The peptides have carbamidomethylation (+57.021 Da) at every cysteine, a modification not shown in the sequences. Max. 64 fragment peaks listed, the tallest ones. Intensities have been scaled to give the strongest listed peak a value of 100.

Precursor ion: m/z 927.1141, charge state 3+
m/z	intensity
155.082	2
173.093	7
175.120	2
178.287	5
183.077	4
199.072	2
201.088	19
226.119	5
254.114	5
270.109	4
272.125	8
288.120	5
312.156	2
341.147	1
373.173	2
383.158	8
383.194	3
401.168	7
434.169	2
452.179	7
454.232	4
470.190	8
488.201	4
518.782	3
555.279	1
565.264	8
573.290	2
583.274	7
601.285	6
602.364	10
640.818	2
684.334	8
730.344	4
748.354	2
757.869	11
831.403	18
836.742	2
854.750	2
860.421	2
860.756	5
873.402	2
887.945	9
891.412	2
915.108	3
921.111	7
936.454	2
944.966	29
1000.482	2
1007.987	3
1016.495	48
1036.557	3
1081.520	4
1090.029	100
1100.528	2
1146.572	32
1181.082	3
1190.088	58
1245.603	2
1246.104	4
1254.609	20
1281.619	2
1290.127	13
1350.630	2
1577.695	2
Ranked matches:
- EAAESLFE[Methyl]NLFFSEDRYDLSAVGR [0.90]
Formula: C124H183N31O42; Calculated mass: 2778.3137 Da; Bonds covered: 15 of 23; Source protein: DNA-directed RNA polymerase subunit beta (rpoB, P0A8V4); Location: 379-402; Measured neutral mass: 2778.320 Da; Order not shown by the fragments: E1-A2, E14-D15, R16-D18, L19-G23
Annotated peaks: [(175.120, "y1 +R"), (602.364, "y6"), (1036.557, "y9 +RYD"), (518.782, "y9++"), (640.818, "y11++ +ED"), (684.334, "y12++ +S"), (757.869, "y13++ +F"), (831.403, "y14++ +F"), (887.945, "y15++ +L"), (944.966, "y16++ +N"), (1016.495, "y17++ +E[Methyl]"), (1090.029, "y18++ +F"), (1146.572, "y19++ +L"), (1190.088, "y20++ +S"), (1254.609, "y21++ +E"), (836.742, "y21+++"), (1290.127, "y22++ +A"), (860.421, "y22+++"), (201.088, "b2 +EA"), (272.125, "b3 +A"), (401.168, "b4 +E"), (488.201, "b5 +S"), (601.285, "b6 +L"), (748.354, "b7 +F"), (891.412, "b8 +E[Methyl]"), (1350.630, "y12-NH3"), (936.454, "y16-NH3++"), (1007.987, "y17-NH3++"), (1081.520, "y18-NH3++"), (1181.082, "y20-H2O++"), (1245.603, "y21-H2O++"), (1246.104, "y21-NH3++"), (1281.619, "y22-NH3++"), (183.077, "b2-H2O"), (254.114, "b3-H2O"), (383.158, "b4-H2O"), (470.190, "b5-H2O"), (583.274, "b6-H2O"), (730.344, "b7-H2O"), (873.402, "b8-H2O"), (1100.528, "b10-H2O"), (173.093, "a2"), (373.173, "a4"), (573.290, "a6"), (921.111, "precursor-H2O+++"), (270.109, "int(AES-H2O)"), (288.120, "int(AES)"), (860.756, "y22+++ 13C")]

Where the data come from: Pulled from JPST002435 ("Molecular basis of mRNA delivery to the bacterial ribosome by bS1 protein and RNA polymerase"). Organism(s): Escherichia coli. Whole-cell cross-linking of E. coli, RpoB pull-down, digestion, peptide size-exclusion chromatography fractionation; LC-MS/MS on Orbitrap Fusion Lumos. Enzyme used for proteolysis: trypsin. Instrument used: Orbitrap Fusion Lumos. Fragmentation used: HCD.